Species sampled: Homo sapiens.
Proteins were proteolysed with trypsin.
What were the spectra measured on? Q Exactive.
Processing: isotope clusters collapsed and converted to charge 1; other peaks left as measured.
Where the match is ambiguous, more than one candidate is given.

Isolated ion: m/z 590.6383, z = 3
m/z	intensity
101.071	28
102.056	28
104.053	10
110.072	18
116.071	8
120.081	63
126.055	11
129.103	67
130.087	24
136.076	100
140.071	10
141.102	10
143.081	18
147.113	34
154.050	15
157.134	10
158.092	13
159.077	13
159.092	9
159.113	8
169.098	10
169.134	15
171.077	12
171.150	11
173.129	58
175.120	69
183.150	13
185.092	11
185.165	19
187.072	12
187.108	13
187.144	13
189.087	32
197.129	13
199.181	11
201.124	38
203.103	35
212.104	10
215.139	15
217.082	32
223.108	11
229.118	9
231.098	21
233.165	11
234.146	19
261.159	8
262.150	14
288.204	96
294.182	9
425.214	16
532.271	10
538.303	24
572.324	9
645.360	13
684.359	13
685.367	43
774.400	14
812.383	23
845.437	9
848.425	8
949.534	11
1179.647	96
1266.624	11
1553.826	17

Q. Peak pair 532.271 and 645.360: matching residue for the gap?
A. Observed difference: 113.089. Matching residue: leucine or isoleucine (L/I). Residue mass: 113.084.

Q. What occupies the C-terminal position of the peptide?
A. Residue: arginine (R).

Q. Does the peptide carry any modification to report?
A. None to report.

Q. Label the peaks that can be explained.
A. 175.12 (y(1)), 288.20 (y(2)), 532.27 (y(4)), 645.36 (y(5)), 774.40 (y(6)), 845.44 (y(7)), 1553.83 (y(13)), 217.08 (b(2)), 812.38 (b(7)), 158.09 (y(1)-NH3), 189.09 (a(2)), 102.06 (Imm-E)

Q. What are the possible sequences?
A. SEEVRPNIAEIEDIR (confidence 99%)

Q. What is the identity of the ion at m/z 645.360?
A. m/z 645.360 represents y(5), namely the last 5 residues (IEDIR), charge 1+.